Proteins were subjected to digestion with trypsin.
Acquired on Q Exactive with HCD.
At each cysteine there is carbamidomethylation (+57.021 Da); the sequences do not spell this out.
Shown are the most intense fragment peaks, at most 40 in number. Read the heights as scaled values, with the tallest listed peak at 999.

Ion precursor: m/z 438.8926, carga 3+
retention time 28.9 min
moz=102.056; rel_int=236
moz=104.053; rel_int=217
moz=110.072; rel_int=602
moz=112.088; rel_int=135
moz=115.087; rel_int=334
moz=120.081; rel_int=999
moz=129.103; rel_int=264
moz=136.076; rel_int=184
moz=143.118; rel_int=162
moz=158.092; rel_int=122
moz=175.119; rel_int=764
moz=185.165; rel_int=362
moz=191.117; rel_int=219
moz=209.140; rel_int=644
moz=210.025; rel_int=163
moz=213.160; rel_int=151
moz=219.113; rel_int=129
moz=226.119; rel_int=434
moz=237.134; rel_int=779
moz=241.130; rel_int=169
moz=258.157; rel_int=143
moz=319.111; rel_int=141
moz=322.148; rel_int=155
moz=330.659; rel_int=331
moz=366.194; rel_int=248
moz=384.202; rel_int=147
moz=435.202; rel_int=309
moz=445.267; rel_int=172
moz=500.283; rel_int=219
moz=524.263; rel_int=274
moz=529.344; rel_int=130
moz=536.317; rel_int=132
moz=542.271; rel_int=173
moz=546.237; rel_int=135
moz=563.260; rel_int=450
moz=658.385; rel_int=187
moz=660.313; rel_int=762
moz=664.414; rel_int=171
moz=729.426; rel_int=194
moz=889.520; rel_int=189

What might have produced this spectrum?
HVFASLPQMER
Probability correct: 0.99

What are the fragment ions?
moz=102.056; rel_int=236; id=immonium E
moz=104.053; rel_int=217; id=immonium M
moz=110.072; rel_int=602; id=immonium H
moz=112.088; rel_int=135; id=immonium R-NH3
moz=115.087; rel_int=334; id=?
moz=120.081; rel_int=999; id=immonium F
moz=129.103; rel_int=264; id=?
moz=136.076; rel_int=184; id=?
moz=143.118; rel_int=162; id=?
moz=158.092; rel_int=122; id=y1-NH3
moz=175.119; rel_int=764; id=y1
moz=185.165; rel_int=362; id=?
moz=191.117; rel_int=219; id=internal-FA-CO
moz=209.140; rel_int=644; id=a2
moz=210.025; rel_int=163; id=?
moz=213.160; rel_int=151; id=?
moz=219.113; rel_int=129; id=internal-FA
moz=226.119; rel_int=434; id=internal-PQ
moz=237.134; rel_int=779; id=b2
moz=241.130; rel_int=169; id=?
moz=258.157; rel_int=143; id=?
moz=319.111; rel_int=141; id=?
moz=322.148; rel_int=155; id=y5-NH3++
moz=330.659; rel_int=331; id=y5++
moz=366.194; rel_int=248; id=b3-H2O
moz=384.202; rel_int=147; id=b3
moz=435.202; rel_int=309; id=y3
moz=445.267; rel_int=172; id=?
moz=500.283; rel_int=219; id=?
moz=524.263; rel_int=274; id=b5-H2O
moz=529.344; rel_int=130; id=?
moz=536.317; rel_int=132; id=?
moz=542.271; rel_int=173; id=b5
moz=546.237; rel_int=135; id=y4-NH3
moz=563.260; rel_int=450; id=y4
moz=658.385; rel_int=187; id=?
moz=660.313; rel_int=762; id=y5
moz=664.414; rel_int=171; id=?
moz=729.426; rel_int=194; id=?
moz=889.520; rel_int=189; id=?

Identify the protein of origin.
WD repeat-containing protein 1 isoform X1 (LOC106583413, A0A1S3P5Z1), residues 7 to 17; number of other genes with the same peptide: 1.

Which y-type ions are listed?
y1, y3, y4 and y5.